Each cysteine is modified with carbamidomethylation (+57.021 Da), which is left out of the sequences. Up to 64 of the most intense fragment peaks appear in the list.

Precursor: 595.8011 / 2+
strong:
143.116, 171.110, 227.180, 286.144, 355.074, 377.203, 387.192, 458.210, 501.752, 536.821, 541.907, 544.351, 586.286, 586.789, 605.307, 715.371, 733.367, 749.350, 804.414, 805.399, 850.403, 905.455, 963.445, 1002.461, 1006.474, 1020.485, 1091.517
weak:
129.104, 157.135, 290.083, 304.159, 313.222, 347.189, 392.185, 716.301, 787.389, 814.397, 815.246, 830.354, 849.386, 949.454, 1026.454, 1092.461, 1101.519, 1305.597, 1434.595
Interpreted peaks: a2 at 143.116 | b2 at 171.110 | b3 at 286.144 | y3 at 377.203 | b4 at 387.192 | b6 at 586.286 | precursor-H2O^2 at 586.789 | y5 at 605.307 | y6-H2O at 715.371 | y6 at 733.367 | y7-NH3 at 787.389 | y7 at 804.414 | b8 at 814.397 | y8 at 905.455 | y9-H2O at 1002.461 | y9 at 1020.485 | b10-H2O at 1026.454 | y10 at 1091.517
Assignment: VADTAQDLTEK (firm, 99%)
Calculated monoisotopic mass: 1189.5826 Da | Precursor mass error: +4.2 ppm | Intensity explained: 66% | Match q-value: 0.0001 | Neutral mass: 1189.588 Da | Stretches of unproven order: D7-L8, T9-K11

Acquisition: Taxonomy: Actinidia chinensis. Sample details: material: extracellular vesicles from pollen; treatment: germinated pollen; medium: germination medium (10% sucrose, boric acid, calcium nitrate). Protein cleavage by trypsin. The mass spectrometer used for acquisition was TripleTOF 6600.